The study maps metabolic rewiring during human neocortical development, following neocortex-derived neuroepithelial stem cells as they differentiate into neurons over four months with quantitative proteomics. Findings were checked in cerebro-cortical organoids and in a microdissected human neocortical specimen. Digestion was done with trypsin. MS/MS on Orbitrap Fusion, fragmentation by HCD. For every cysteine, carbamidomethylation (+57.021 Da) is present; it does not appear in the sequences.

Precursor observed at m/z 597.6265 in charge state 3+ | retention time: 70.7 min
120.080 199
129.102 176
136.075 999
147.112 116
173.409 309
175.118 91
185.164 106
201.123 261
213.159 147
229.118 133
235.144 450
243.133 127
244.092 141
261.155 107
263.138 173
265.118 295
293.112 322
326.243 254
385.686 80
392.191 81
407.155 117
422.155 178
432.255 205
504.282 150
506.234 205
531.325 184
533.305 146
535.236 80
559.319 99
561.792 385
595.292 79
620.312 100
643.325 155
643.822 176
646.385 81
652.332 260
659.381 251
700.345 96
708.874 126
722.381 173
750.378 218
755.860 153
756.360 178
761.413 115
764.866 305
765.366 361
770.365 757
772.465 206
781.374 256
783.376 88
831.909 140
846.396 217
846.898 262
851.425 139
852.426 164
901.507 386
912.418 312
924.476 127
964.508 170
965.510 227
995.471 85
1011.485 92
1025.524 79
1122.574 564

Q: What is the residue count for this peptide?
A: The peptide has 14 residues.

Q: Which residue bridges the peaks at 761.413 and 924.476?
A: gap=163.063; residue=tyrosine (Y); residue mass=163.063

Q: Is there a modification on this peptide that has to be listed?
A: No.

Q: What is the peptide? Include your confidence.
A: VYENYPTYDLTERK [almost certain]

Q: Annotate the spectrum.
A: 129.102: y(1)-18; 136.075: imm Y; 147.112: y(1); 235.144: a(2); 263.138: b(2); 407.155: int(YEN); 432.255: y(3); 533.305: y(4); 561.792: y(9)^2; 643.325: y(10)^2; 643.822: y(10)^2 M+1; 646.385: y(5); 700.345: y(11)^2; 755.860: y(12)-18^2; 756.360: y(12)-17^2; 761.413: y(6); 764.866: y(12)^2; 765.366: y(12)^2 M+1; 846.396: y(13)^2; 846.898: y(13)^2 M+1; 924.476: y(7); 1025.524: y(8); 1122.574: y(9)
Probably co-isolated: YEELQVTVGR (2+, m/z 597.31): 175.118: y(1); 293.112: b(2); 422.155: b(3); 531.325: y(5); 535.236: b(4); 659.381: y(6); 772.465: y(7); 901.507: y(8)